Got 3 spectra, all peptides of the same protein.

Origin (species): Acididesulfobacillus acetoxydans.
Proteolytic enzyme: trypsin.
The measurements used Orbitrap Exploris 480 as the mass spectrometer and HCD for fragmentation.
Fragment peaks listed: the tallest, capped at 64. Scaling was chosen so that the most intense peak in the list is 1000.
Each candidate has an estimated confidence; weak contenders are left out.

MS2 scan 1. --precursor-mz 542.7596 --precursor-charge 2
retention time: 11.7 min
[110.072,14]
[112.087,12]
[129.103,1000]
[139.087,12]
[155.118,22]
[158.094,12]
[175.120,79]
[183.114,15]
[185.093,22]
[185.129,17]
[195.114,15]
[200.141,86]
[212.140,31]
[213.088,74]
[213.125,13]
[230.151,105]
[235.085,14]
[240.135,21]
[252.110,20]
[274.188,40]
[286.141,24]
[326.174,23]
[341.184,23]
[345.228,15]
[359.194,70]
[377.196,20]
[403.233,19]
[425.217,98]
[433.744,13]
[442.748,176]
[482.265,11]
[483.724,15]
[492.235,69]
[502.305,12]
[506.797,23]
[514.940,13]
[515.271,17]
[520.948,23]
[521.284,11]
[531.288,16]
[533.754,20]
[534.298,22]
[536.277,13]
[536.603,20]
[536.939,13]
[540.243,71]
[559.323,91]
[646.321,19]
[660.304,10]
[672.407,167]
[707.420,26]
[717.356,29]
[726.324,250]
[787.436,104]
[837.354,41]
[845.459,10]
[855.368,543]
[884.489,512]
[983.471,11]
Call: TKEWDSYR
Confidence in the match: firm
Runners-up: none close
Fragment matches: 112.09 -> immonium R-NH3; 158.09 -> y1-NH3; 175.12 -> y1; 212.14 -> b2-H2O; 213.13 -> b2-NH3; 230.15 -> b2; 341.18 -> b3-H2O; 359.19 -> b3; 425.22 -> y3; 483.72 -> y7-NH3++; 492.24 -> y7++; 533.75 -> precursor-H2O++; 540.24 -> y4; 660.30 -> b5; 726.32 -> y5; 837.35 -> y6-H2O; 855.37 -> y6; 983.47 -> y7
Another precursor seems to contribute: AKPDLGVEVR (2+, m/z 542.31): 200.14 -> b2; 274.19 -> y2; 403.23 -> y3; 502.31 -> y4; 559.32 -> y5; 672.41 -> y6; 787.44 -> y7; 884.49 -> y8

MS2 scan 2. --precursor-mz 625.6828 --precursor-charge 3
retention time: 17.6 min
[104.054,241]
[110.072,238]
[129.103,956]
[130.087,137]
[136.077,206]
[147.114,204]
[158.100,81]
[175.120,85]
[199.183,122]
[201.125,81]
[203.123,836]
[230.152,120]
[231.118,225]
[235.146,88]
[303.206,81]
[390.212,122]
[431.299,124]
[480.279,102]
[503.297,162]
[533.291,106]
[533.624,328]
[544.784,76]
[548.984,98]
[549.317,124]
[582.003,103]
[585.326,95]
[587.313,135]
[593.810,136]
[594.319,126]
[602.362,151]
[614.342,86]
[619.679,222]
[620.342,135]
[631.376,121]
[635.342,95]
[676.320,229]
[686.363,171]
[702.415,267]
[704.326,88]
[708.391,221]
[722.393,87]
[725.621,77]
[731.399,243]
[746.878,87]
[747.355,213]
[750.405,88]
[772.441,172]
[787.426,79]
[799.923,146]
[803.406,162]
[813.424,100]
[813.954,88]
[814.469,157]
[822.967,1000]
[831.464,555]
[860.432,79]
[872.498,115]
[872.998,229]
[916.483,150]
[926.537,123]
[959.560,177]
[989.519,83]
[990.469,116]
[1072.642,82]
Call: MVTKEDVLKEAAEKGVK
Confidence in the match: firm
Runners-up: none close
Fragment matches: 104.05 -> immonium M; 129.10 -> y1-H2O; 130.09 -> y1-NH3; 147.11 -> y1; 201.13 -> int VT; 203.12 -> a2; 230.15 -> int TK; 231.12 -> b2; 303.21 -> y3; 431.30 -> y4; 480.28 -> y9++; 582.00 -> y16+++; 587.31 -> b10++; 614.34 -> y6-NH3; 619.68 -> precursor-H2O+++; 631.38 -> y6; 702.42 -> y7; 704.33 -> b6; 708.39 -> y13++; 772.44 -> y14++; 803.41 -> b7; 813.95 -> y15-H2O++; 822.97 -> y15++; 831.46 -> y8; 872.50 -> y16++; 873.00 -> y16++ M+1; 916.48 -> b8; 959.56 -> y9; 1072.64 -> y10

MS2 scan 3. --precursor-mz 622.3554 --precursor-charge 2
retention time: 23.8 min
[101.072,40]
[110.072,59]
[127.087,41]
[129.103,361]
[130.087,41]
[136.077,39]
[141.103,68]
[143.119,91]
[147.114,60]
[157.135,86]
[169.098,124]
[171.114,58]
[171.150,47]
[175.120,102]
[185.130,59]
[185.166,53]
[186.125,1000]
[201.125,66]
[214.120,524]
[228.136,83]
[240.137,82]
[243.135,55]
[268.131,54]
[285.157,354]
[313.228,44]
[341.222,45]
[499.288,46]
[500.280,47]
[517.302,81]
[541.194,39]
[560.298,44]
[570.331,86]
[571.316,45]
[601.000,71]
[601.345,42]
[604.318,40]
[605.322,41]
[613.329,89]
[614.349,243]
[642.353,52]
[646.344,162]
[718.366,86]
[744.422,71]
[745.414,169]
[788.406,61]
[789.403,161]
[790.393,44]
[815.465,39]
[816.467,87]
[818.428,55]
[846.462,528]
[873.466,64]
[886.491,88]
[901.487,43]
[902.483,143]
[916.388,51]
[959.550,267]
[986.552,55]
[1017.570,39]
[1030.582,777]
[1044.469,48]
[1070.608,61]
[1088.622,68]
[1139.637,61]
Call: NVAITVEQLEK
Confidence in the match: firm
Runners-up: none close
Fragment matches: 101.07 -> immonium Q; 129.10 -> y1-H2O; 130.09 -> y1-NH3; 147.11 -> y1; 157.14 -> int AI-CO; 185.13 -> int AI; 186.13 -> a2; 201.13 -> int TV; 214.12 -> b2; 243.14 -> int LE; 268.13 -> b3-NH3; 285.16 -> b3; 499.29 -> b5; 517.30 -> y4; 646.34 -> y5; 745.41 -> y6; 846.46 -> y7; 959.55 -> y8; 1030.58 -> y9
Another precursor seems to contribute: GIGILASNGGNIR (2+, m/z 621.36): 171.11 -> b2; 175.12 -> y1; 228.14 -> b3; 341.22 -> b4; 788.41 -> y8; 901.49 -> y9

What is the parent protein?
Glutamine synthetase (DEACI_1897, A0A8S0VWU5).

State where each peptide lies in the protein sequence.
MVTKEDVLKEAAEKGVK (1-17), NVAITVEQLEK (32-42), TKEWDSYR (419-426).

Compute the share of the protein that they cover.
covered=36; length=441 residues; coverage=8%